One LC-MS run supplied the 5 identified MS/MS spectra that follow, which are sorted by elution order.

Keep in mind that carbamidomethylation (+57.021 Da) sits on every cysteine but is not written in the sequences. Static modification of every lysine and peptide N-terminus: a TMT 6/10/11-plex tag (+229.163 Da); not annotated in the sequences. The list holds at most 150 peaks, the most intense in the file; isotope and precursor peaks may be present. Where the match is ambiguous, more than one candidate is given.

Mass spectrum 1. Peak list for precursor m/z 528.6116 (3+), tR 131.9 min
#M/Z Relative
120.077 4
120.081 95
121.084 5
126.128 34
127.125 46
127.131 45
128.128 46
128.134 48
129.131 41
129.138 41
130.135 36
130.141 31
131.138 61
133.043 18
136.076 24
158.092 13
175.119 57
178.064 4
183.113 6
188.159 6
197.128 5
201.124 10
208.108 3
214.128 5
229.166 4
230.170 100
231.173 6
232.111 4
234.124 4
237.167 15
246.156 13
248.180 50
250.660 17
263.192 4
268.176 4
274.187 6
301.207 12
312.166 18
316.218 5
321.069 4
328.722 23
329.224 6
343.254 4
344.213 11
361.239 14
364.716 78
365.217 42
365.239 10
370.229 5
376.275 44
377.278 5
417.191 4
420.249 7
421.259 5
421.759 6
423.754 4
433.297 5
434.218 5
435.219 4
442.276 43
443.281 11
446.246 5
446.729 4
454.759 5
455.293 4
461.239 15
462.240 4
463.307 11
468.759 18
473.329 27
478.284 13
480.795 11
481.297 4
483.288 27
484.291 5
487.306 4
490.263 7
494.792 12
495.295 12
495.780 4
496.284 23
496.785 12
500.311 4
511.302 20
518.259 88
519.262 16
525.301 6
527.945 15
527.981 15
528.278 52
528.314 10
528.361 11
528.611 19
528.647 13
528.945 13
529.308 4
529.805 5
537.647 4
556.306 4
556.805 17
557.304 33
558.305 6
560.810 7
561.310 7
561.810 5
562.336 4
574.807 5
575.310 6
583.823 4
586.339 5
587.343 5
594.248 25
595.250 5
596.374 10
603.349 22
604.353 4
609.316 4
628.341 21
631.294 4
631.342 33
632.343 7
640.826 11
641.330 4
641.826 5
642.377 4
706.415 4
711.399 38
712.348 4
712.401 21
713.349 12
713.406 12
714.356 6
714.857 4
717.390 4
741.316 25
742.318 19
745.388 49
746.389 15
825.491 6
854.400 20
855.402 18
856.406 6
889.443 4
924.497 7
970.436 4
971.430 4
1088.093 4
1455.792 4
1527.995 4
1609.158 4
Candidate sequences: {"NRLDIFCCVR with an M+2 precursor": "99%"}
Formula: C64[13C]4H113N20[15N]O18S2 | Explained intensity: 54% | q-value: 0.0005 | Protein: NPC intracellular cholesterol transporter 1 (NPC1, O15118)
Peaks accounted for:
ion	m/z
intact tag	230.17
F immonium	120.08
b4++	364.72
tag reporter	131.14
y1	175.12
precursor+++ isotope	528.28
tag reporter	128.13
tag reporter	127.13
tag reporter	128.13
tag reporter	127.13
b4++ isotope	365.22
tag reporter	129.14
tag reporter	129.13
b4-NH3	711.40
tag reporter	130.14
tag reporter	126.13
tag reporter	130.14
b2-NH3	483.29
y5	741.32
y4	594.25
b4-NH3 isotope	712.40
y6	854.40
y5 isotope	742.32
precursor+++ 2nd isotope	528.61
y6 isotope	855.40
C(cam) immonium	133.04
b2++	250.66
precursor+++	527.95
y1-NH3	158.09
precursor+++ 3rd isotope	528.95
b6++ isotope	495.30
b4-NH3 2nd isotope	713.41
b6++	494.79
b1	344.21
b3-NH3	596.37
b5++ isotope	421.76
y2	274.19
b7++ isotope	575.31
y6 2nd isotope	856.41
intact tag isotope	231.17
b7++	574.81
F immonium isotope	121.08
a1	316.22
y4 isotope	595.25
y3	434.22
b5++	421.26
b2-NH3 isotope	484.29
y3-NH3	417.19
b2	500.31

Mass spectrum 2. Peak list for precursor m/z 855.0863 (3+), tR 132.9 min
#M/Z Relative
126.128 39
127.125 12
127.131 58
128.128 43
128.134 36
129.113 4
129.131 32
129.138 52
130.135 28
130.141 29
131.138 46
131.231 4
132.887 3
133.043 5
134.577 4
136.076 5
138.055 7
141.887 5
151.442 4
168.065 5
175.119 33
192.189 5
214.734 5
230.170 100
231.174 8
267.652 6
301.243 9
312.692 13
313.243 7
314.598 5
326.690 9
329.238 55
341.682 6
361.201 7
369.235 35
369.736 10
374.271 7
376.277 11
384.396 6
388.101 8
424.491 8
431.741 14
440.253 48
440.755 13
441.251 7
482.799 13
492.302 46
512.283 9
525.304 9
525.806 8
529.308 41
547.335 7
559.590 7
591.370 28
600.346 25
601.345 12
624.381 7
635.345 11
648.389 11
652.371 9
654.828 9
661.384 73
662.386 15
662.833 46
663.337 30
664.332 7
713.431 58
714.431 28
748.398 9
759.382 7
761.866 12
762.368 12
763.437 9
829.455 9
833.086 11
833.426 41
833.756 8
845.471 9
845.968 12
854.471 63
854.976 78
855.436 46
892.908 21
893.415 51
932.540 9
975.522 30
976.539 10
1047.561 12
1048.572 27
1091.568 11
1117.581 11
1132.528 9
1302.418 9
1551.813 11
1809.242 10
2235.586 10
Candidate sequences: {"REHINLGCDM(ox)DFDIAGPSIR with an M+2 precursor": "90%"}
Formula: C105[13C]4H174N31[15N]O35S2 | Explained intensity: 52% | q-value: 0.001 | Protein: Non-selective voltage-gated ion channel VDAC1 (VDAC1, P21796)
Peaks accounted for:
ion	m/z
intact tag	230.17
y7	713.43
tag reporter	127.13
tag reporter	129.14
b5++	440.25
b9++	662.83
tag reporter	131.14
tag reporter	128.13
y5	529.31
precursor-CH4SO+++ isotope	833.43
tag reporter	126.13
tag reporter	128.13
y1	175.12
tag reporter	129.13
y9	975.52
b9++ isotope	663.34
tag reporter	130.14
tag reporter	130.14
y7 isotope	714.43
y6	600.35
b5-NH3++	431.74
b5++ isotope	440.76
tag reporter	127.13
y6 isotope	601.35
b3-NH3	635.35
precursor-CH4SO+++	833.09
b3++	326.69
y5-NH3	512.28
b3	652.37
b7++	525.30
b7++ isotope	525.81
intact tag isotope	231.17
precursor-CH4SO+++ 2nd isotope	833.76
a3	624.38
C(cam) immonium	133.04
R immonium	129.11

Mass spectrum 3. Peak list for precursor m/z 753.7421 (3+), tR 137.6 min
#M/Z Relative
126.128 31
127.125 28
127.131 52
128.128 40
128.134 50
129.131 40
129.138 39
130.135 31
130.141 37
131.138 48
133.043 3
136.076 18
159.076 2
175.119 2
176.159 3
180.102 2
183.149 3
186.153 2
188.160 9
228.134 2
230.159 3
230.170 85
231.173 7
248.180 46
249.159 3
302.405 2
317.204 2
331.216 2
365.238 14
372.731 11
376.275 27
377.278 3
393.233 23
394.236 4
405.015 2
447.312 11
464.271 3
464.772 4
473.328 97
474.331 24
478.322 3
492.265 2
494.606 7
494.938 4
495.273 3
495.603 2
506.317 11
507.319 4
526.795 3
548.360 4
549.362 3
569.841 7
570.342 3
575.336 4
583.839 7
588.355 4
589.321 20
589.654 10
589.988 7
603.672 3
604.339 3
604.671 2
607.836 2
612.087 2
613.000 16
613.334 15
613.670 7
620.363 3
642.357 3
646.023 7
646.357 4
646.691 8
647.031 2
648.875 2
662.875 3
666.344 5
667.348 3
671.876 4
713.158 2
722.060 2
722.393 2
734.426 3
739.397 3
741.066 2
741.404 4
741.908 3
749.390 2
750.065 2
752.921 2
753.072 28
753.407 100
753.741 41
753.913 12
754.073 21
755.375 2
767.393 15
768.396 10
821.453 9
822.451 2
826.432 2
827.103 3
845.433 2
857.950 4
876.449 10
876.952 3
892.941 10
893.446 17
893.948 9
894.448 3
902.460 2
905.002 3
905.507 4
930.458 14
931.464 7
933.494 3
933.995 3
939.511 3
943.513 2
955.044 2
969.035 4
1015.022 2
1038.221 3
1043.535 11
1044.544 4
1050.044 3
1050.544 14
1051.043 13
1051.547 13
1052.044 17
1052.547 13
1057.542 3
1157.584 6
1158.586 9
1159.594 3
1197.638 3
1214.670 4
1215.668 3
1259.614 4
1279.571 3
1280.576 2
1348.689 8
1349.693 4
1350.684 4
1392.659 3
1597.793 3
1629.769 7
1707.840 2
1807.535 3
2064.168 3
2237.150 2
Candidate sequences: {"YICTYINVQERDPK with an M+2 precursor": "99%"}
Formula: C95[13C]8H163N23[15N]2O29S | Explained intensity: 69% | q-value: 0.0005
Peaks accounted for:
ion	m/z
precursor+++ isotope	753.41
y2	473.33
intact tag	230.17
tag reporter	127.13
tag reporter	128.13
tag reporter	131.14
precursor+++ 2nd isotope	753.74
tag reporter	128.13
tag reporter	129.13
tag reporter	129.14
tag reporter	130.14
tag reporter	126.13
tag reporter	130.14
precursor+++	753.07
tag reporter	127.13
y1	376.28
y2 isotope	474.33
b1	393.23
precursor+++ 3rd isotope	754.07
Y immonium	136.08
b12++ isotope	893.45
b4	767.39
b5	930.46
a1	365.24
b2	506.32
b6	1043.54
y4++	372.73
b4 isotope	768.40
b12++	892.94
y12++	876.45
b7 isotope	1158.59
b12++ 2nd isotope	893.95
intact tag isotope	231.17
b5 isotope	931.46
b7	1157.58
b3	666.34
y3	588.36
b2 isotope	507.32
y8	1214.67
b1 isotope	394.24
b6 isotope	1044.54
y12++ isotope	876.95
y3-H2O	570.34
b7 2nd isotope	1159.59
b12++ 3rd isotope	894.45
a4	739.40
y8 isotope	1215.67
a2	478.32
y8-NH3	1197.64
y1 isotope	377.28
C(cam) immonium	133.04
b3 isotope	667.35
y8++	607.84
b4-H2O	749.39
a5	902.46
b11-H2O++	826.43

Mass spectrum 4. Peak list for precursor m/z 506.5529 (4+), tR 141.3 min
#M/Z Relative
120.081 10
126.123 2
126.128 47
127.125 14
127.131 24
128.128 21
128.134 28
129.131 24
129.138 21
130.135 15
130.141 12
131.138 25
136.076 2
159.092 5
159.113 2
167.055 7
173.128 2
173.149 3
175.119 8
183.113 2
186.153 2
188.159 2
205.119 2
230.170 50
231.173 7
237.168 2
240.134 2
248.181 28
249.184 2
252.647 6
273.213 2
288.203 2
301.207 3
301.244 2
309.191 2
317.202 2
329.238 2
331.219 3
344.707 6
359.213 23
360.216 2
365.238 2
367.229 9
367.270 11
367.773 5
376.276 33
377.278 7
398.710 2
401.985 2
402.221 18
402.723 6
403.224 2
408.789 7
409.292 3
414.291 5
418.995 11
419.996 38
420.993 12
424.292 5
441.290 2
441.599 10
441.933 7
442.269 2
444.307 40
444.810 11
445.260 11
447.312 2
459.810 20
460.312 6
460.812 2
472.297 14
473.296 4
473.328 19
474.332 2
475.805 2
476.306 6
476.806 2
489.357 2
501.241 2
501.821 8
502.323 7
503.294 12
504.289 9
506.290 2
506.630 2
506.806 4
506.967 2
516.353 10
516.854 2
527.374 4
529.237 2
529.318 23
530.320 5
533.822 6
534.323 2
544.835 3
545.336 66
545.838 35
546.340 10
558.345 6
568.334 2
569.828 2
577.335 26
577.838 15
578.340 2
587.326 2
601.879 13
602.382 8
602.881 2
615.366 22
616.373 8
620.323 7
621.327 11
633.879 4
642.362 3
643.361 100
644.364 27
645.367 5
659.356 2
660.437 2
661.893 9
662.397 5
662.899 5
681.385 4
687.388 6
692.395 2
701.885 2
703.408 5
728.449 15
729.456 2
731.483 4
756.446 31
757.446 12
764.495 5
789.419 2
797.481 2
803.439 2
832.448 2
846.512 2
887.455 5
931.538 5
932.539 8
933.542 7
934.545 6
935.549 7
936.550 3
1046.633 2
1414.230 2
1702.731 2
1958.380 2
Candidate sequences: {"EIGNIISDAM(ox)KK with an M+1 precursor": "99%"}
Formula: C80[13C]12H159N18[15N]3O26S | Explained intensity: 64% | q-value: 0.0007 | Protein: 60 kDa heat shock protein, mitochondrial (HSPD1, P10809)
Peaks accounted for:
ion	m/z
b4	643.36
y6-CH4SO++	545.34
intact tag	230.17
tag reporter	126.13
y4-CH4SO++	444.31
y6-CH4SO++ isotope	545.84
y1	376.28
b5	756.45
tag reporter	128.13
b4 isotope	644.36
y6++	577.34
tag reporter	131.14
tag reporter	127.13
tag reporter	129.13
b1	359.21
b3	529.32
a4	615.37
tag reporter	129.14
tag reporter	128.13
y6++ isotope	577.84
tag reporter	130.14
a5	728.45
tag reporter	127.13
b2	472.30
y7-CH4SO++	601.88
tag reporter	130.14
b5 isotope	757.45
y2++	367.27
y4-CH4SO++ isotope	444.81
y6-CH4SO++ 2nd isotope	546.34
y7-CH4SO++ isotope	602.38
a4 isotope	616.37
y5-CH4SO++	501.82
y1 isotope	377.28
intact tag isotope	231.17
y5-CH4SO++ isotope	502.32
y4++	476.31
y5++	533.82
b4 2nd isotope	645.37
b3 isotope	530.32
y2++ isotope	367.77
b2 isotope	473.30
y7++	633.88
a1	331.22
y6++ 2nd isotope	578.34
a5 isotope	729.46
y4++ isotope	476.81
tag reporter	126.12
y7-CH4SO++ 2nd isotope	602.88
b1 isotope	360.22
y6-H2O++	568.33
y5++ isotope	534.32

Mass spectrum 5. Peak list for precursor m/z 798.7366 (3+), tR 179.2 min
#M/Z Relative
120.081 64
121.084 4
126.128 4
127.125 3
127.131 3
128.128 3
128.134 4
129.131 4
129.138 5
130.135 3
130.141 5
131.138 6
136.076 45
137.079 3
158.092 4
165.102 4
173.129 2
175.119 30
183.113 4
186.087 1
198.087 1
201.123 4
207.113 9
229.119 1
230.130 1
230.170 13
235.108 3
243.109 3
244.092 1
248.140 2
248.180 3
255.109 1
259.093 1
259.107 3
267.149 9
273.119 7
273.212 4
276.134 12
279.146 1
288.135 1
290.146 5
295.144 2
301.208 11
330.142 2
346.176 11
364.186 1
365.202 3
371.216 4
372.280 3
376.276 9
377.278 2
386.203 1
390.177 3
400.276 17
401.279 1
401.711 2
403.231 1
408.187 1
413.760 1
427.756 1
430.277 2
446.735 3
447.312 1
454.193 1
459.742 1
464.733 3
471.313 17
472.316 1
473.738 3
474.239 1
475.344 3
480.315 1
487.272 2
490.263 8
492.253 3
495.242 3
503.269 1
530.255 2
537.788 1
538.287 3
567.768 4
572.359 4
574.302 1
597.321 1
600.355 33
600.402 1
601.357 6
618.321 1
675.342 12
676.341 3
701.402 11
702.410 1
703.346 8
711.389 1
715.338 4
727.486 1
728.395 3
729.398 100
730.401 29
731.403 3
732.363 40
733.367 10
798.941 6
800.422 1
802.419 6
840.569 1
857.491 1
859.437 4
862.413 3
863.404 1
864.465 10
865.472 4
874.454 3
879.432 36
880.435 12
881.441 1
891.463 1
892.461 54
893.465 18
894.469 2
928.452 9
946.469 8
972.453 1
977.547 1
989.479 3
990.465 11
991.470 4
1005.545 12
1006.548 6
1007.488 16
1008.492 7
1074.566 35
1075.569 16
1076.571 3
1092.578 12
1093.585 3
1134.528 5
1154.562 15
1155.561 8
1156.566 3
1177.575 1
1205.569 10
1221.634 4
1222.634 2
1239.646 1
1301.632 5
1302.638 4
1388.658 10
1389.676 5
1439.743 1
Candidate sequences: {"AVAEEYLSFFQFGGQSLDR with an M+1 precursor": "99%"}
Formula: C107[13C]4H162N25[15N]O33 | Explained intensity: 86% | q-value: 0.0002 | Protein: PH and SEC7 domain-containing protein 4 (PSD4, Q8NDX1)
Peaks accounted for:
ion	m/z
b5	729.40
F immonium	120.08
b6	892.46
Y immonium	136.08
y7	732.36
y8	879.43
b8-H2O	1074.57
b4	600.36
y1	175.12
b5 isotope	730.40
b6 isotope	893.47
b2	400.28
b3	471.31
y9	1007.49
b8-H2O isotope	1075.57
y10	1154.56
intact tag	230.17
b8	1092.58
y8 isotope	880.44
internal-FQ	276.13
y6	675.34
b7	1005.55
y9-NH3	990.47
internal-YLS-H2O	346.18
a5	701.40
b1	301.21
y12	1388.66
y7 isotope	733.37
a6	864.47
internal-SF-CO	207.11
internal-FF-CO	267.15
y4	490.26
y10 isotope	1155.56
y9 isotope	1008.49
y2-NH3	273.12
tag reporter	131.14
b4 isotope	601.36
b7 isotope	1006.55
tag reporter	129.14
tag reporter	130.14
y11	1301.63
y2	290.15
y1-NH3	158.09
tag reporter	126.13
y9-NH3 isotope	991.47
a6 isotope	865.47
tag reporter	128.13
b9-H2O	1221.63
F immonium isotope	121.08
internal-LS	201.12
y11 isotope	1302.64
internal-LS-H2O	183.11
a1	273.21
y7-NH3	715.34
a4	572.36
tag reporter	129.13
a2	372.28
internal-QFGG	390.18
internal-SF	235.11
tag reporter	127.13
b6-H2O	874.45
tag reporter	128.13
b8 isotope	1093.59
tag reporter	130.14
b8-H2O 2nd isotope	1076.57
internal-GGQ	243.11
Y immonium isotope	137.08
tag reporter	127.13
y6 isotope	676.34
y8-NH3	862.41
y10 2nd isotope	1156.57
y9-H2O++	495.24
y9-H2O	989.48
b5 2nd isotope	731.40
internal-GGQS	330.14
b6 2nd isotope	894.47
internal-LS-CO	173.13
b9-H2O isotope	1222.63
internal-FQ-CO	248.14
internal-FF	295.14
b5-H2O	711.39
a5 isotope	702.41
a7	977.55
b2 isotope	401.28
internal-EE	259.09
y5	618.32
y3	403.23
b3 isotope	472.32
b9	1239.65
y8 2nd isotope	881.44
y3-NH3	386.20
internal-LD	229.12
internal-GQ	186.09
internal-YLS	364.19

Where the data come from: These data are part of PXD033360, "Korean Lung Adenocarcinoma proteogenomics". Species: Homo sapiens. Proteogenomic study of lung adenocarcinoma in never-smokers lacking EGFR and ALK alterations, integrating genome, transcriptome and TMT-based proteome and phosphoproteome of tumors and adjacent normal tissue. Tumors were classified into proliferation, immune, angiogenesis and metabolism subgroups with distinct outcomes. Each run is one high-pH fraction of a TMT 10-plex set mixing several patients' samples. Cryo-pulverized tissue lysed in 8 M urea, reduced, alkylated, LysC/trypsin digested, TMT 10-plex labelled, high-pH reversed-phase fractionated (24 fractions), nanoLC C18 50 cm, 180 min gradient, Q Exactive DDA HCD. Sample conditions: material: lung tissue; clinical group: never-smoker lung adenocarcinoma without EGFR or ALK alteration; extract: tryptic peptides, high-pH reversed-phase fraction, global proteome; fraction: 7. Peptides were produced with trypsin as the protease. Recorded with HCD fragmentation (instrument: Q Exactive).